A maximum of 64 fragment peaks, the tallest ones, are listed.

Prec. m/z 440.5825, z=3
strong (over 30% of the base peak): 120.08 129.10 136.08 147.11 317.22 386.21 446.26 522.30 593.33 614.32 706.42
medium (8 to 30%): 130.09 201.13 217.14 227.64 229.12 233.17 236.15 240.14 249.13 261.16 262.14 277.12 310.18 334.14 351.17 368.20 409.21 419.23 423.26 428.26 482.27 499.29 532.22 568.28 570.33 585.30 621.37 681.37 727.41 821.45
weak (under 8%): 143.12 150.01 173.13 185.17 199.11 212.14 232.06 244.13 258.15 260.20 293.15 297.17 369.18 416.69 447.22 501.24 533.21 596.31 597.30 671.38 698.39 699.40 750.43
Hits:
1. KEQIDIFEGIK (near certain)
Modified residues: none; Error: +9.4 ppm; Explained intensity: 65%; Cleavages seen: 9 of 10; Protein match: Succinate--CoA ligase [GDP-forming] subunit beta, mitochondrial (SUCLG2, Q96I99); Protein positions: 190-200; Organism: Homo sapiens
Peak identities: 120.08 [imm. F] | 129.10 [y1-H2O+] | 130.09 [y1-NH3+] | 147.11 [y1+] | 201.13 [internal ID-CO] | 229.12 [internal ID] | 233.17 [internal IF-CO] | 240.14 [b2-H2O+] | 249.13 [internal FE-CO] | 258.15 [b2+] | 260.20 [y2+] | 261.16 [internal IF] | 277.12 [internal FE] | 297.17 [y5++] | 317.22 [y3+] | 334.14 [internal FEG] | 368.20 [b3-H2O+] | 369.18 [b3-NH3+] | 386.21 [b3+] | 428.26 [y4-H2O+] | 446.26 [y4+] | 447.22 [internal IFEG] | 482.27 [b4-NH3+] | 499.29 [b4+] | 593.33 [y5+] | 596.31 [b5-H2O+] | 614.32 [b5+] | 706.42 [y6+] | 727.41 [b6+] | 821.45 [y7+]

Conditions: Sample from Homo sapiens. The experiment used HCD for fragmentation.